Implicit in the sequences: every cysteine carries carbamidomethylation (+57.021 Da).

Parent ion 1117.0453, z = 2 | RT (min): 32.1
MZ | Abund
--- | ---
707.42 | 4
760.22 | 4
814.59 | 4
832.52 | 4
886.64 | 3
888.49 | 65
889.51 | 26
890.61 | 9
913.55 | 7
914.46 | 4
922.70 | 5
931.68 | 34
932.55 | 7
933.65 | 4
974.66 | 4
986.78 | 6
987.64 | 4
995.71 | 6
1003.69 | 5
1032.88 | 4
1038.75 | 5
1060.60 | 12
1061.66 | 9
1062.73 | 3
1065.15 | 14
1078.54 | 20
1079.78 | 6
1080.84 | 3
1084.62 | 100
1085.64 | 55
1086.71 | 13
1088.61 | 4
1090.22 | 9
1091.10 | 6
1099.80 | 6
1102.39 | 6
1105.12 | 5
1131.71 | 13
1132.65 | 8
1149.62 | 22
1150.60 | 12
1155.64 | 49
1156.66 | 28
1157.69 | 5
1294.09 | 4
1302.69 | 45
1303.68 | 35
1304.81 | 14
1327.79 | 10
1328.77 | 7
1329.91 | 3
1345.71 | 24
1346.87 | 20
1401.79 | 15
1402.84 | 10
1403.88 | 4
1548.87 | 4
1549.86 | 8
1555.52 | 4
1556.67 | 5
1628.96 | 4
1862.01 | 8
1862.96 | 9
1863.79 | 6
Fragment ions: [(888.49, "y8"), (1084.62, "y10"), (1155.64, "y11"), (1302.69, "y12"), (1401.79, "y13"), (1548.87, "y14"), (1862.01, "y17"), (931.68, "y17(2+)"), (995.71, "y18(2+)"), (1088.61, "y20(2+)"), (832.52, "b8"), (1078.54, "b10"), (1149.62, "b11"), (1345.71, "b13"), (1628.96, "b16"), (913.55, "b9-18"), (1060.60, "b10-18"), (1131.71, "b11-18"), (1327.79, "b13-18"), (889.51, "y8 isotope"), (1061.66, "b10-18 isotope"), (1085.64, "y10 isotope"), (1150.60, "b11 isotope"), (1156.66, "y11 isotope"), (1303.68, "y12 isotope"), (1346.87, "b13 isotope"), (1402.84, "y13 isotope"), (1862.96, "y17 isotope")]
Candidate: GSVQPSEFVFAPVPGEEEATR 0.99
Modified residues: none
Elemental formula: C99H149N25O34
Calculated mass: 2232.0699 Da
Precursor error: +2.8 ppm
Matched intensity: 75%
Backbone bonds with an ion: 10 of 20
Precursor neutral mass: 2232.076 Da
Cleavage: one end was not made by the enzyme
Order not fixed by the main ion series: S2-V3, P5-E7, P12-V13, P14-E16, E17-R21

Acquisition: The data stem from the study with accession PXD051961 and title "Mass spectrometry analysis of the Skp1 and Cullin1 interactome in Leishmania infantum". Sample species: Leishmania infantum. The sample: material: promastigote cells; genotype: 3xmyc-mCherry::SKP1 tagged; treatment: anti-myc pull-down, bait SKP1; extract: anti-myc immunoprecipitate, on-bead tryptic digest. enzyme=trypsin. Instrument: LTQ Orbitrap Velos, CID. Expect fragment mass errors of up to 0.5 m/z.